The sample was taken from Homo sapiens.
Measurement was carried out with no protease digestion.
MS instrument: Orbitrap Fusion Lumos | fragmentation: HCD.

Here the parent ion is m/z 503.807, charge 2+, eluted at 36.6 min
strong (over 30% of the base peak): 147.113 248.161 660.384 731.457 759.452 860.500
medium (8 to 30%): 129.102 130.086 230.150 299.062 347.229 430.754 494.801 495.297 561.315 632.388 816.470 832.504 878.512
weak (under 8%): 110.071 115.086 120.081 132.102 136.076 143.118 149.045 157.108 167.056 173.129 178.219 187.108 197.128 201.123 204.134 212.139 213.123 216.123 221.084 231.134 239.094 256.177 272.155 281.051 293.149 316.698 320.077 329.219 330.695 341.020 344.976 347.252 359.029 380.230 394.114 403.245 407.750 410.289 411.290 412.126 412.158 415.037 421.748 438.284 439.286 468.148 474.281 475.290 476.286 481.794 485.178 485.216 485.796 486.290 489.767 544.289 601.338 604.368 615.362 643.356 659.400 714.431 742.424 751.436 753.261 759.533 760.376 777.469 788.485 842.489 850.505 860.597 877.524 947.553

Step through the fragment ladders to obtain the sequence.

The precursor at m/z 503.807, charge 2+, has a neutral mass of 1005.599 Da.

Take water plus a proton (19.018) as the start and read the y series from the C-terminus:
y1 147.113: +128.095 = K
y2 248.161: +101.048 = T
y3 347.229: +99.068 = V
y? 604.368: +257.139 = a gap consistent with E + K, or R + T
y? 751.436: +147.068 = F
y? 850.505: +99.069 = V
What remains between the final y ion and the whole peptide (MH+)? 156.10 = R

b ions read from the N-terminal end; the starting point is a proton (1.007):
b2 256.177: +255.170 = a gap consistent with R + V
b3 403.245: +147.068 = F
b5 561.315: +158.070 = a gap consistent with A + S, or G + T
b6 660.384: +99.069 = V
b7 759.452: +99.068 = V
b8 860.500: +101.048 = T
Going from the last b ion to the whole peptide (MH+ minus water): 128.10 = K

That gives RVF[gap 158.070]VVTK; these steps do not settle the rest.

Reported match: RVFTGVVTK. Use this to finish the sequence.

- TG: calculated 158.069, observed 158.070
Peptide mass: 1005.597 Da (calculated).

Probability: 0.99
Fragment ions: 147.113 [y1] | 248.161 [y2] | 347.229 [y3] | 604.368 [y6] | 751.436 [y7] | 850.505 [y8] | 256.177 [b2] | 403.245 [b3] | 561.315 [b5] | 660.384 [b6] | 330.695 [b6²⁺] | 759.452 [b7] | 380.230 [b7²⁺] | 860.500 [b8] | 430.754 [b8²⁺] | 129.102 [y1-H2O] | 130.086 [y1-NH3] | 230.150 [y2-H2O] | 231.134 [y2-NH3] | 329.219 [y3-H2O] | 544.289 [b5-NH3] | 272.155 [b5-H2O²⁺] | 643.356 [b6-NH3] | 742.424 [b7-NH3] | 842.489 [b8-H2O] | 421.748 [b8-H2O²⁺] | 632.388 [a6] | 731.457 [a7] | 832.504 [a8] | 494.801 [prec-H2O²⁺] | 495.297 [prec-NH3²⁺] | 173.129 [internal VT-CO] | 201.123 [internal VT] | 120.081 [Imm-F]